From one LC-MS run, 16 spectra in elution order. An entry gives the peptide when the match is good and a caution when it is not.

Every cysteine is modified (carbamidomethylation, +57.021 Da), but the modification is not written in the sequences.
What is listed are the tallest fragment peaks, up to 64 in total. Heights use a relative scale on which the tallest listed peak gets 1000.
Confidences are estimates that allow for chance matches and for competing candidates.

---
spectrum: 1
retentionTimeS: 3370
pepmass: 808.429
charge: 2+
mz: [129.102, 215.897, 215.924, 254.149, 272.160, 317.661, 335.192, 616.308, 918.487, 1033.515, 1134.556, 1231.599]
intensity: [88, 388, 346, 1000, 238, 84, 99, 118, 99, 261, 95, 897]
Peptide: ATVLPTN[Deamidated]NIEQVSTK (confidence 80%); ATVLPTNN[Deamidated]IEQVSTK (confidence 5%)
Peak annotations for the leading candidate: 254.149 b3-H2O | 1231.599 y11 | 1033.515 y9 | 272.160 b3 | 616.308 y11 2+ | 918.487 y8 | 335.192 y3 | 1134.556 y10 | 129.102 y1-H2O

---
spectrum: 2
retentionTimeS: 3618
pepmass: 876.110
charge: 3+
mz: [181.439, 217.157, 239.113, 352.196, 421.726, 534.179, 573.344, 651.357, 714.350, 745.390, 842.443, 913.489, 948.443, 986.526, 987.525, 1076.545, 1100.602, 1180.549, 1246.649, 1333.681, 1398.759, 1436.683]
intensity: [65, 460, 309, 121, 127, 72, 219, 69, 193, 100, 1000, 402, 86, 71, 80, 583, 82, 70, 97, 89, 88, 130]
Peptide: IKVDDYQETSISGIYAPGDVNGRK isolated at M+1 (confidence 90%)
Calculated monoisotopic mass: 2624.3082 Da
Explained intensity: 61%
Peak annotations: 842.443 y8 | 1076.545 y10 | 913.489 y9 | 573.344 y5 | 1436.683 b13 | 421.726 y8 2+ | 745.390 y7 | 1246.649 y12 | 1333.681 y13

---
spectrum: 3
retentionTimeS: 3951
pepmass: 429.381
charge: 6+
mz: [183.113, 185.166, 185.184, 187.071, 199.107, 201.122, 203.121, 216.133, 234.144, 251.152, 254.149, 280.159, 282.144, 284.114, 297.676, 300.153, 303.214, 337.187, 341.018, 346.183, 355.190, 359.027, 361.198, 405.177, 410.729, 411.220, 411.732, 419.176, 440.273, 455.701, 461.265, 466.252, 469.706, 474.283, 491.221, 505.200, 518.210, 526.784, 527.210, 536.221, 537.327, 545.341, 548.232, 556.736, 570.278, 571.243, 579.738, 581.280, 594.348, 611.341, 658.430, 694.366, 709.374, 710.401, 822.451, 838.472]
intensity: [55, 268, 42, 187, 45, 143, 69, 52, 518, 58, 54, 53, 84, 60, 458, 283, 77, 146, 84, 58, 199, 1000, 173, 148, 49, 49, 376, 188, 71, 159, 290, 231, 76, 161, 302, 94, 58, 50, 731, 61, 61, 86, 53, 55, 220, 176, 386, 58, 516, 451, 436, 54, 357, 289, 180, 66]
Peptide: EGLMTTIHAYTGDQMVLDGPHRK isolated at M+1 (confidence 90%)
Calculated monoisotopic mass: 2569.2417 Da
Explained intensity: 30%
Peak annotations: 594.348 y5 | 297.676 y5 2+ | 411.732 y7 2+ | 709.374 y6 | 461.265 y8 2+ | 300.153 b3 | 355.190 y6 2+ | 187.071 b2 | 822.451 y7 | 282.144 b3-H2O | 303.214 y2 | 440.273 y3 | 537.327 y4 | 346.183 y6-H2O 2+ | 526.784 y9 2+

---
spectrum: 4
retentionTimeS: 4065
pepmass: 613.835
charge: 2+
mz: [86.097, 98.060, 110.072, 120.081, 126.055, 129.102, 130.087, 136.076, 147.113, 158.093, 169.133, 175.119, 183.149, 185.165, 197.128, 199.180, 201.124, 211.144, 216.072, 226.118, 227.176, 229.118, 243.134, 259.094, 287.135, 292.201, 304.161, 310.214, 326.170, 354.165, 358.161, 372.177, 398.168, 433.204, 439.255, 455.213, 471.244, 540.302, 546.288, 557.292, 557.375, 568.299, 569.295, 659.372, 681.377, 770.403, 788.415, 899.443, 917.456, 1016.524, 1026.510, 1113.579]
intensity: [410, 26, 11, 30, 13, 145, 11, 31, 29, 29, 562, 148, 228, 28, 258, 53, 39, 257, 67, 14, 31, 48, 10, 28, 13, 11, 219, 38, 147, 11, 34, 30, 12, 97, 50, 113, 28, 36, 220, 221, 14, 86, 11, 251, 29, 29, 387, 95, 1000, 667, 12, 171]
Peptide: not identified

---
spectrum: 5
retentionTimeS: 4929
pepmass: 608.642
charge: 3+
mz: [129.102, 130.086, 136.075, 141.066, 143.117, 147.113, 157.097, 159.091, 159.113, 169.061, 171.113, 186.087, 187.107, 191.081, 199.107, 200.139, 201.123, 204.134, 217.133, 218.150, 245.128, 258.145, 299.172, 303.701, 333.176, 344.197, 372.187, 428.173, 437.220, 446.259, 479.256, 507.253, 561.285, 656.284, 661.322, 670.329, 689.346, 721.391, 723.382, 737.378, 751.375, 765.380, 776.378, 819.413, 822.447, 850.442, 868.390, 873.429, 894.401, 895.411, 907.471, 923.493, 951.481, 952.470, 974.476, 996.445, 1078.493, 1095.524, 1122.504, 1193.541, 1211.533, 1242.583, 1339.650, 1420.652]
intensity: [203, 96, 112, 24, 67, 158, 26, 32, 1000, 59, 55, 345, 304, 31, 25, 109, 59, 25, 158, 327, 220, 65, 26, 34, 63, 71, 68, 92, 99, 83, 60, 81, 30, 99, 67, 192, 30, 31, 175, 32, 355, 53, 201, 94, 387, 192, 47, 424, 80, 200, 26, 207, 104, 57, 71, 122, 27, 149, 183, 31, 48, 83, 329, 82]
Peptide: none found

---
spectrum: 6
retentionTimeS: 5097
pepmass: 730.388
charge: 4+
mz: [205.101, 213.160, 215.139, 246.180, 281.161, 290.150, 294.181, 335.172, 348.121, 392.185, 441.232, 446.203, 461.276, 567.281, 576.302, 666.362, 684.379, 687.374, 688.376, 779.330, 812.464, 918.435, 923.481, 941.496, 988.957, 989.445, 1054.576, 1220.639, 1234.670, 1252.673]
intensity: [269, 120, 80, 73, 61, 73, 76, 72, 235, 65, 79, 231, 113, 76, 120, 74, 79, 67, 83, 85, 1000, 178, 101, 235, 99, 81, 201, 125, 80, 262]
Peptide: VSSFNETTIKIPGYQPTIEPNNLQVK isolated at M+1 (confidence 60%)
Peak annotations: 812.464 y7 | 1252.673 y11 | 941.496 y8 | 1054.576 y9 | 1220.639 b11 | 923.481 y8-H2O | 1234.670 y11-H2O | 215.139 internal-TI | 441.232 internal-PTIE | 567.281 internal-PNNLQ | 246.180 y2

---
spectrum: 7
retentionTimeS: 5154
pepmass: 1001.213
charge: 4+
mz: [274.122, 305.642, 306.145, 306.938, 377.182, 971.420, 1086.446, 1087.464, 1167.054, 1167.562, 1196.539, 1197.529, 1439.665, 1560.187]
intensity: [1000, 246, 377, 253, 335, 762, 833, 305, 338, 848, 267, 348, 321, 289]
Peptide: MAAAYAAFSNGGTYYEPQYVNKIEFKDGTSETYDAK isolated at M+1 (confidence 35%); MAAAYAAFSNGGTYYEPQYVN[Deamidated]KIEFKDGTSETYDAK (confidence 10%); MAAAYAAFSN[Deamidated]GGTYYEPQYVNKIEFKDGTSETYDAK (confidence 10%)
Peak annotations for the leading candidate: 274.122 b3 | 1167.562 y20 2+ isotope | 1086.446 y10 | 971.420 y9 | 306.145 internal-AAY | 1197.529 y11-NH3 | 1167.054 y20 2+ | 377.182 internal-YVN | 1196.539 y11-H2O

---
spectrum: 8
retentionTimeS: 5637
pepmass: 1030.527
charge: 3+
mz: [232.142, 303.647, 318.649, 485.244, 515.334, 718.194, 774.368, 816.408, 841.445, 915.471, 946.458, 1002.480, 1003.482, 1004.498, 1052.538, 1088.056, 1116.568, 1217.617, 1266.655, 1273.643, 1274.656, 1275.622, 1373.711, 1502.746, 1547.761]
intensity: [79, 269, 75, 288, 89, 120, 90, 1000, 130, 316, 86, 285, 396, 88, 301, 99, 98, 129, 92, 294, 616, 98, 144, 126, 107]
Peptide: RVNDLKDIFENSDYITIHVPLNDETK isolated at M+1 (confidence 50%); RVNDLKDIFEN[Deamidated]SDYITIHVPLNDETK (confidence 10%)
Peak annotations for the leading candidate: 816.408 y7 | 915.471 y8 | 1052.538 y9 | 485.244 b4 | 841.445 b7 | 1266.655 y11

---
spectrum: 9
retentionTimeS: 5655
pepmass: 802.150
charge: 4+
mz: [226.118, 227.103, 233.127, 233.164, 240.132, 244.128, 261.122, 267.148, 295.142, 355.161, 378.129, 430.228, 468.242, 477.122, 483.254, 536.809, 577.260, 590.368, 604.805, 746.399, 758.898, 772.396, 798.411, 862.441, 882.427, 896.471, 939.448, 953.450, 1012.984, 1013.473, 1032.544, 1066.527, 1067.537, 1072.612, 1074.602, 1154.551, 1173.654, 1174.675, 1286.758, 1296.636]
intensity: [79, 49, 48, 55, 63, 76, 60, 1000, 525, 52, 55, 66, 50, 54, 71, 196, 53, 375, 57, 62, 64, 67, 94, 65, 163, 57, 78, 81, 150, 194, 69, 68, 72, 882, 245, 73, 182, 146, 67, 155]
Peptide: FFMVDKQGLLFDDMDDLTPEQKPFAKK isolated at M+2 (confidence 90%)
Calculated monoisotopic mass: 3202.5719 Da
Explained intensity: 67%
Peak annotations: 267.148 a2 | 1072.612 y9 | 295.142 b2 | 590.368 y5 | 536.809 y9 2+ | 1173.654 y10 | 1012.984 y17 2+ | 953.450 b8 | 939.448 y16 2+ | 244.128 internal-DK | 1067.537 b9 isotope | 483.254 internal-PEQK | 1066.527 b9 | 1286.758 y11 | 758.898 y13 2+ | 378.129 internal-FDD | 355.161 internal-PEQ | 227.103 internal-PE

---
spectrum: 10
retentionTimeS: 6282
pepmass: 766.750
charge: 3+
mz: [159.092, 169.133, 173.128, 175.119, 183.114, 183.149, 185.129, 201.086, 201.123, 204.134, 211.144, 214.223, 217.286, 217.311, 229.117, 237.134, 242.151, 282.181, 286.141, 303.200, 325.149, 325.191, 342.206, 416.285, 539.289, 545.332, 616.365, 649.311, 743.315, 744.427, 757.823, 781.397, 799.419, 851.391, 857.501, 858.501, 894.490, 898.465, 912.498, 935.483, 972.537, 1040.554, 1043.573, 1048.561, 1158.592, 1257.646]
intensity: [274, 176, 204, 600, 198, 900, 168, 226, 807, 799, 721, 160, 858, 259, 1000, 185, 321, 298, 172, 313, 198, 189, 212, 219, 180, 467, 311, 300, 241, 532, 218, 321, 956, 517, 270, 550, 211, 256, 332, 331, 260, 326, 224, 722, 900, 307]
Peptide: EKAEVELLQVDADLQAEIVGK isolated at M+1 (confidence 99%)
Calculated monoisotopic mass: 2296.2162 Da
Explained intensity: 42%
Peak annotations: 799.419 b7 | 1158.592 y11 | 204.134 y2 | 858.501 y8 isotope | 744.427 y7 | 545.332 y5 | 912.498 b8 | 1040.554 b9 | 781.397 b7-H2O | 303.200 y3 | 616.365 y6 | 1257.646 y12 | 857.501 y8 | 972.537 y9 | 1043.573 y10 | 416.285 y4 | 894.490 b8-H2O | 539.289 b5-H2O | 286.141 internal-VDA

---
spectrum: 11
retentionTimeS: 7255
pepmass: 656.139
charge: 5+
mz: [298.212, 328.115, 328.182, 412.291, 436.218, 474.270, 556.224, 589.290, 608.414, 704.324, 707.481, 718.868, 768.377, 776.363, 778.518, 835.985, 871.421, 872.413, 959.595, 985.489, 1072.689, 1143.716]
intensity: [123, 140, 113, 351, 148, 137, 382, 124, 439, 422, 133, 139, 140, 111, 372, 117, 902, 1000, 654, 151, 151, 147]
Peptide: KLGIPVVAMVDTNADPDDIDVIIPAN[Deamidated]DDAIR (confidence 85%)
Calculated monoisotopic mass: 3275.6595 Da
Explained intensity: 57%
Peak annotations: 872.413 y8 | 608.414 b6 | 704.324 y6 | 556.224 internal-PDDID | 778.518 b8 | 412.291 b4 | 985.489 y9 | 328.115 internal-DPD | 474.270 y4 | 707.481 b7 | 589.290 y5

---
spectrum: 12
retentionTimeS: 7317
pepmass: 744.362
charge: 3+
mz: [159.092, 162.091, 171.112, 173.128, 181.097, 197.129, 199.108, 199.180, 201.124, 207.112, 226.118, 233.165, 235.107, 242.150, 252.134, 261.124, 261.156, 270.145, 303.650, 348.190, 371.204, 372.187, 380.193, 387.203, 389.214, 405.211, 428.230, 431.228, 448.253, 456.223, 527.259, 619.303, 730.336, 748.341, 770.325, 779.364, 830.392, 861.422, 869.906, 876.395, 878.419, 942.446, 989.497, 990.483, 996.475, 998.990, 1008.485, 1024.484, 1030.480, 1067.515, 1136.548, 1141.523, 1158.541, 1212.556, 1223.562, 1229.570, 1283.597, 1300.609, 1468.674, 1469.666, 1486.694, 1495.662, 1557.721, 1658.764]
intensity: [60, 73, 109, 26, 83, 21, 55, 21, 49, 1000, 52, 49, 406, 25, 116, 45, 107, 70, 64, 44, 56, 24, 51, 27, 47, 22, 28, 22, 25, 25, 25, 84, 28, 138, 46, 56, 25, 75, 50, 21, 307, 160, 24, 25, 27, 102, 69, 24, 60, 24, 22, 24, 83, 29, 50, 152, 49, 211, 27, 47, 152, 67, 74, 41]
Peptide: unidentified

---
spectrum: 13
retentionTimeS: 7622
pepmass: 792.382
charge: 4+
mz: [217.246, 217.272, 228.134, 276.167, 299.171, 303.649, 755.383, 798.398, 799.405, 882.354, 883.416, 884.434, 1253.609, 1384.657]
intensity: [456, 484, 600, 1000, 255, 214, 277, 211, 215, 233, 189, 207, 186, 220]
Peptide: VQADYTGM[Oxidation]LGTVMN[Deamidated]ALVMADALQHAGVDTR isolated at M+1 (confidence 25%); VQADYTGM[Oxidation]LGTVMNALVMADALQHAGVDTR isolated at M+2 (confidence 20%); VQADYTGMLGTVM[Oxidation]NALVMADALQHAGVDTR isolated at M+2 (confidence 10%)
Peak annotations for the leading candidate: 276.167 y2 | 228.134 b2 | 755.383 y7 | 299.171 b3 | 882.354 b8 | 1384.657 y13 | 883.416 y17-NH3 2+ | 1253.609 y12

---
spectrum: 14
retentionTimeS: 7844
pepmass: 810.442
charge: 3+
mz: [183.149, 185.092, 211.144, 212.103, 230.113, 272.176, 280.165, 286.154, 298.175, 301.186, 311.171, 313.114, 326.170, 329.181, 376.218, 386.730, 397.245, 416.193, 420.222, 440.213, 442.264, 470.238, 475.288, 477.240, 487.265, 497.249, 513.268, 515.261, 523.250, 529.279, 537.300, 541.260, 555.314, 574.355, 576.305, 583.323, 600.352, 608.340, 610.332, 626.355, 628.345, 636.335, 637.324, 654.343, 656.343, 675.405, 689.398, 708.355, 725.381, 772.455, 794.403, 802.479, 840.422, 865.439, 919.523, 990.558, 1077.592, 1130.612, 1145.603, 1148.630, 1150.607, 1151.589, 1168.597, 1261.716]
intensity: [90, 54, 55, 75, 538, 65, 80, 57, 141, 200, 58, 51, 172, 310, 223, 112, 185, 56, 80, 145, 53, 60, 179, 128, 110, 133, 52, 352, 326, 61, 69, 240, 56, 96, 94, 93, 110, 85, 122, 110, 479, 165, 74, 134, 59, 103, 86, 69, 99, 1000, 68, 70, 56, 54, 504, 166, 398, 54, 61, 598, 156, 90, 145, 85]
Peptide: none found

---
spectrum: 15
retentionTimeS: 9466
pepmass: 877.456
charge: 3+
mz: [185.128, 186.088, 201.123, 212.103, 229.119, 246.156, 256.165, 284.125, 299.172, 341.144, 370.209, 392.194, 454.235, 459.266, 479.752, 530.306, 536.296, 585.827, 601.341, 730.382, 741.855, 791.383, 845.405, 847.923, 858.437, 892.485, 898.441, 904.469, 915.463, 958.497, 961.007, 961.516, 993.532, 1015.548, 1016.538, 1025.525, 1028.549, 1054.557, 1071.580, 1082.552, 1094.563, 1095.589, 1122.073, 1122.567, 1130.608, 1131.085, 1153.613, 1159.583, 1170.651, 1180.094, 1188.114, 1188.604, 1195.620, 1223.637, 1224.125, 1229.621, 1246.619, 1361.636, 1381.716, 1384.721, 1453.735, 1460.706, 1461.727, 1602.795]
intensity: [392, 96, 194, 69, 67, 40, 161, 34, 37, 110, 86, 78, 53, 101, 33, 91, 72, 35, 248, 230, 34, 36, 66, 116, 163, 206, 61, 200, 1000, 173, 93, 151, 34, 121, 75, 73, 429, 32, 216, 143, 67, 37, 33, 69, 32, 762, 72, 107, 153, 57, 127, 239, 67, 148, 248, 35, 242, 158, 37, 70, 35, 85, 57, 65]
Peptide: ALANPNEILLVVDSMIGQEAANVAR + a sodium ion in place of a proton (+21.982 Da) (site open) (confidence 90%)
Peak annotations: 915.463 y9 | 1131.085 y21 2+ | 1028.549 y10 | 185.128 b2 | 601.341 y6 | 1246.619 y12 | 730.382 y7 | 1071.580 b10 | 958.497 b9 | 858.437 y8 | 256.165 b3 | 1361.636 y13 | 1170.651 b11 | 1223.637 y23 2+ | 1082.552 y20 2+ | 1188.114 y22 2+ | 1159.583 y11 | 459.266 y4 | 186.088 internal-AN | 530.306 y5 | 370.209 b4 | 1460.706 y14 | 1016.538 y19-H2O 2+ | 1025.525 y19 2+ | 1153.613 b11-NH3 | 1384.721 b13 | 212.103 internal-NP | 1122.567 y21-NH3 2+ | 845.405 b8 | 1602.795 b15 | 898.441 y9-NH3 | 246.156 y2 | 299.172 internal-LAN | 1122.073 y21-H2O 2+ | 1054.557 b10-NH3

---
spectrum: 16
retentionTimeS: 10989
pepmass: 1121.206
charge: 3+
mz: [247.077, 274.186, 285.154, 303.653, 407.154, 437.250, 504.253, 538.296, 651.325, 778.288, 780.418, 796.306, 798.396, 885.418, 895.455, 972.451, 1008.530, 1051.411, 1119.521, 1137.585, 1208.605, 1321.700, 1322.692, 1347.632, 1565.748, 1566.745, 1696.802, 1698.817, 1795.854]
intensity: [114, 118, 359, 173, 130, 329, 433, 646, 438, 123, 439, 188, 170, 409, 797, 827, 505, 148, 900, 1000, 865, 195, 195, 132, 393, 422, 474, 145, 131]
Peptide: SDYDSEVSSVVIGNLVMDELAELDEITYVR isolated at M+1 (confidence 85%); SDYDSEVSSVVIGN[Deamidated]LVMDELAELDEITYVR (confidence 5%)
Calculated monoisotopic mass: 3359.5966 Da
Explained intensity: 65%
Peak annotations for the leading candidate: 1137.585 y9 | 1208.605 y10 | 895.455 y7 | 538.296 y4 | 1008.530 y8 | 1696.802 y14 | 780.418 y6 | 1566.745 b15 isotope | 1565.748 b15 | 285.154 internal-IGN | 437.250 y3 | 1322.692 y11 isotope | 1321.700 y11 | 796.306 b7 | 1051.411 b10-H2O | 1795.854 b17 | 778.288 b7-H2O | 274.186 y2

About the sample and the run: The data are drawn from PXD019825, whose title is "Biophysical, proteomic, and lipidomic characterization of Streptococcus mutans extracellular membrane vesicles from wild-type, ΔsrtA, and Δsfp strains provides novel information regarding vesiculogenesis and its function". Origin (species): Streptococcus mutans serotype C. Sample conditions: material: cytoplasmic membrane; medium: Terleckyj defined medium; genotype: srtA deletion. Digested with trypsin. Tandem mass spectra were obtained on Q Exactive HF.